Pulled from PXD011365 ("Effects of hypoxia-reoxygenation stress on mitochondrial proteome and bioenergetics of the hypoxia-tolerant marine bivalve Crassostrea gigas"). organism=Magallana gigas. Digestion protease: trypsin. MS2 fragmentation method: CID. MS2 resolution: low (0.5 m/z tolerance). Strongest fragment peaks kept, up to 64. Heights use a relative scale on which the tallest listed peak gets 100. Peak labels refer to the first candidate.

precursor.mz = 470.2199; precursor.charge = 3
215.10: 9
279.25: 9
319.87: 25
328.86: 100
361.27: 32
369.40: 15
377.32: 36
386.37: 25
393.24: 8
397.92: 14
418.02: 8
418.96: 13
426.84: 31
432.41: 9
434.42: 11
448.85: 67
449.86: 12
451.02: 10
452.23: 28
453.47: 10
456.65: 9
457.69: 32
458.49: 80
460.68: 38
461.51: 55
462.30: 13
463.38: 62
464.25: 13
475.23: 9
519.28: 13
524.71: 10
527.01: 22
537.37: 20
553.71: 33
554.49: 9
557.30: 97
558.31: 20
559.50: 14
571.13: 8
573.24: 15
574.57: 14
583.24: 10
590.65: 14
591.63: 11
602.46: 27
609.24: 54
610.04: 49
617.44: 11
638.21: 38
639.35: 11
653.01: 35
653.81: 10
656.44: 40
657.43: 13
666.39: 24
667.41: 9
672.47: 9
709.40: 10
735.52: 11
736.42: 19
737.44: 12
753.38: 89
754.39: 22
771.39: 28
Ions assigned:
361.27 y(3)
475.23 y(4)
638.21 y(5)
753.38 y(6)
377.32 y(6)++
426.84 y(7)++
557.30 b(5)
656.44 b(6)
328.86 b(6)++
771.39 b(7)
386.37 b(7)++
524.71 b(9)++
553.71 b(10)++
319.87 y(5)++ or b(6)-H2O++
558.31 b(5) iso1
639.35 y(5) iso1
657.43 b(6) iso1
754.39 y(6) iso1
Interpretation: (+57.02)-GSQQVVDYNGER
Chance of being right: 65%
Close rivals: none close
Measured neutral mass: 1407.638 Da